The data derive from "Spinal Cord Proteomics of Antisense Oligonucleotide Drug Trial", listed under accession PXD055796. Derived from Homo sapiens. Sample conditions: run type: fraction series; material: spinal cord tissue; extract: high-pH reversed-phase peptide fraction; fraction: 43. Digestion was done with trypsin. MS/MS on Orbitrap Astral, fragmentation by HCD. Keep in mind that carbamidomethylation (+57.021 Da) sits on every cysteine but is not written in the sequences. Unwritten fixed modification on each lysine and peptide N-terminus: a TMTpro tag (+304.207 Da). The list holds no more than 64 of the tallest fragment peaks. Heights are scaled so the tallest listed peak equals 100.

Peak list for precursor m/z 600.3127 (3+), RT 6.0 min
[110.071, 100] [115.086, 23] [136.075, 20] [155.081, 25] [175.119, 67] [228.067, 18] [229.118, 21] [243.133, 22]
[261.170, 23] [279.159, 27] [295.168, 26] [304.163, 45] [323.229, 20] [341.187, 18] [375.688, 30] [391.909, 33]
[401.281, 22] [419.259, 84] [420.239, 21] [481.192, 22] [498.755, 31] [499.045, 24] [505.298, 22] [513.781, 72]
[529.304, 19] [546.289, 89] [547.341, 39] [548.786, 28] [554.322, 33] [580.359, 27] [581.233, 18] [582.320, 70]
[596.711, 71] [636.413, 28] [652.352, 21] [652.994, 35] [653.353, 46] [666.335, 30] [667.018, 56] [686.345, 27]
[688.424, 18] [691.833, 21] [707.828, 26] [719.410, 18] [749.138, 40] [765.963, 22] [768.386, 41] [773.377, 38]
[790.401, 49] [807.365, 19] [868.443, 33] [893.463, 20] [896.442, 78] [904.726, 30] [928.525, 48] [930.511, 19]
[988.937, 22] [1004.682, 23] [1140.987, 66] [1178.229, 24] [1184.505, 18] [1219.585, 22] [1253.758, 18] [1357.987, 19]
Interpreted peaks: Y immonium 136.075 | y1 175.119 | y2 304.163 | b1 419.259 | y4 546.289 | a2 554.322 | b2 582.320 | b3 653.353 | y5-NH3 686.345 | b4 768.386 | y6-NH3 773.377 | y6 790.401 | b5 896.442
Call: NYADQISR(cit)LEER (0.90)
PTMs: citrullination on R8
Molecular formula: C70[13C]7H124N20[15N]2O27
Theoretical neutral mass: 1797.9182 Da
Error: -1.1 ppm
Backbone bonds with an ion: 9 of 11
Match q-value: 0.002
Residues whose order the peaks leave open: S7-R8, L9-E10